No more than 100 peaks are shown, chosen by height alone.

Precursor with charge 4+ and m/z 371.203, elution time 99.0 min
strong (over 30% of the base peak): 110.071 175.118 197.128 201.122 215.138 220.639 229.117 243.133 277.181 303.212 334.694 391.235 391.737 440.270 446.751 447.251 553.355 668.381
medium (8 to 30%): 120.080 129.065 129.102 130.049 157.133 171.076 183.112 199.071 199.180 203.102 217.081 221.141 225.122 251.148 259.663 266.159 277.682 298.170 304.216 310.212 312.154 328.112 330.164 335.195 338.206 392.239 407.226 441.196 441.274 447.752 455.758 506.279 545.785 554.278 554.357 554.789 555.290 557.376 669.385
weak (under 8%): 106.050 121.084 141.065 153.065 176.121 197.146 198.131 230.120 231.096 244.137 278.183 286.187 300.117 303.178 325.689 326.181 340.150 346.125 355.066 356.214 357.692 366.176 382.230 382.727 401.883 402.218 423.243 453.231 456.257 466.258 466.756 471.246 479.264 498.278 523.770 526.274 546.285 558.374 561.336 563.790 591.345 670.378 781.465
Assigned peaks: 175.118 y(1)+, 303.212 y(2)+, 440.270 y(3)+, 220.639 y(3)++, 553.355 y(4)+, 277.181 y(4)++, 668.381 y(5)+, 334.694 y(5)++, 781.465 y(6)+, 391.235 y(6)++, 455.758 y(7)++, 506.279 y(8)++, 563.790 y(9)++, 243.133 b(2)+, 356.214 b(3)+, 471.246 b(4)+, 286.187 y(2)-NH3+, 423.243 y(3)-NH3+, 325.689 y(5)-H2O++, 326.181 y(5)-NH3++, 382.230 y(6)-H2O++, 446.751 y(7)-H2O++, 554.789 y(9)-H2O++, 225.122 b(2)-H2O+, 338.206 b(3)-H2O+, 453.231 b(4)-H2O+, 554.278 b(5)-H2O+, 215.138 a(2)+, 199.071 internal DT-H2O, 201.122 internal LD-CO, 203.102 internal TE-CO, 217.081 internal DT, 229.117 internal LD, 231.096 internal TE, 251.148 internal LH, 266.159 internal HK, 312.154 internal LDT-H2O, 328.112 internal DTE-H2O, 330.164 internal LDT, 346.125 internal DTE, 366.176 internal DLH, 110.071 immonium H, 176.121 y(1)+ isotope, 221.141 y(3)++ isotope, 230.120 internal LD isotope, 244.137 b(2)+ isotope, 277.682 y(4)++ isotope, 278.183 y(4)++ 2nd isotope, 304.216 y(2)+ isotope, 335.195 y(5)++ isotope, 391.737 y(6)++ isotope, 392.239 y(6)++ 2nd isotope, 441.274 y(3)+ isotope, 447.251 y(7)-H2O++ isotope, 447.752 y(7)-H2O++ 2nd isotope, 456.257 y(7)++ isotope, 554.357 y(4)+ isotope, 555.290 y(9)-H2O++ isotope, 669.385 y(5)+ isotope
Peptide candidates:
- ELLDTELDLHKR | high
Molecular formula: C64H108N18O22; Explained intensity: 77%; Taxon: Homo sapiens; Neutral mass: 1480.783 Da

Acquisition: Species: Homo sapiens. For digestion, trypsin was used. The peptide ions were fragmented by HCD.